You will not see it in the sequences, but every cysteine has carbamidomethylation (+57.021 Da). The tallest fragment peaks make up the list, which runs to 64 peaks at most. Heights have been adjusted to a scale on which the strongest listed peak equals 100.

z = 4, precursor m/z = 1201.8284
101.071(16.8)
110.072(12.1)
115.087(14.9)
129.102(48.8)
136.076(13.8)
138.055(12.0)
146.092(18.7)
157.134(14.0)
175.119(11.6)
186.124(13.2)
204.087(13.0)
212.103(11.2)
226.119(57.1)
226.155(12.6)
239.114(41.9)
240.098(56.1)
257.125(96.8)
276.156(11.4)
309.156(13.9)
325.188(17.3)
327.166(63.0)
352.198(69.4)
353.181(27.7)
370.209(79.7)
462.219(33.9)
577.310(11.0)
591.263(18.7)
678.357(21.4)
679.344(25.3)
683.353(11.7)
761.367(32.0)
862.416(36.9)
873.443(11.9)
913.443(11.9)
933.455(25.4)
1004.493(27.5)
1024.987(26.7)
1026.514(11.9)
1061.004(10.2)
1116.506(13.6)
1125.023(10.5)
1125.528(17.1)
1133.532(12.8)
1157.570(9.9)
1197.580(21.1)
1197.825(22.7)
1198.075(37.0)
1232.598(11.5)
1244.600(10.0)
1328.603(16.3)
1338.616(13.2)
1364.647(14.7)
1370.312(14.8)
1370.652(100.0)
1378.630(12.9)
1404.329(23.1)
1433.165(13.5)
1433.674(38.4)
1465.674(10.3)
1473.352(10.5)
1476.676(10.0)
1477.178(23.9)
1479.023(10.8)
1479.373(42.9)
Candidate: unassigned
Measured neutral mass: 4803.284 Da

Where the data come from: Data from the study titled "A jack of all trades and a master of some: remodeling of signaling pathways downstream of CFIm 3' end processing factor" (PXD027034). The sample material stems from Homo sapiens. The sample: material: cultured cells (cell line). The instrument used was Q Exactive HF.